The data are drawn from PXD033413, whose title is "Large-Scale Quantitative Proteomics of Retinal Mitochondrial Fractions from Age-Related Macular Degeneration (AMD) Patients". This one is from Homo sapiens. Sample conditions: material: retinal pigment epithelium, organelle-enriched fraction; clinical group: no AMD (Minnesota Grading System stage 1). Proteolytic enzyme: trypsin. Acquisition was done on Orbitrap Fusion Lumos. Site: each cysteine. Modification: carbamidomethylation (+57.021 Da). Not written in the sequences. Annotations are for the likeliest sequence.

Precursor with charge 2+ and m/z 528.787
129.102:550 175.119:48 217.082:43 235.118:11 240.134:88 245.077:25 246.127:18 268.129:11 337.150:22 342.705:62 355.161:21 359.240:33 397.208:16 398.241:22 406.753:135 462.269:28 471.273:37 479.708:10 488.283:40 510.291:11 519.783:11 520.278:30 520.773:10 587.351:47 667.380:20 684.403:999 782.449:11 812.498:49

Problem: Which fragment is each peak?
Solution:
- 175.12: y1 +R
- 359.24: y3 +AI
- 488.28: y4 +E
- 587.35: y5 +V
- 684.40: y6 +P
- 342.71: y6^2+
- 812.50: y7 +K
- 406.75: y7^2+
- 471.27: y8^2+ +E
- 245.08: b2 +DE
- 667.38: y6-NH3
- 398.24: y7-NH3^2+
- 462.27: y8-H2O^2+
- 355.16: b3-H2O
- 217.08: a2
- 519.78: p-H2O^2+
- 520.28: p-NH3^2+
- 397.21: int PVEA
- 510.29: int PVEAI

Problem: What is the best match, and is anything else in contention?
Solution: DEKPVEAIR
Est. probability: 99%

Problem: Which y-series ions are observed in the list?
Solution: y1, y3, y4, y5, y6, y7 and y8.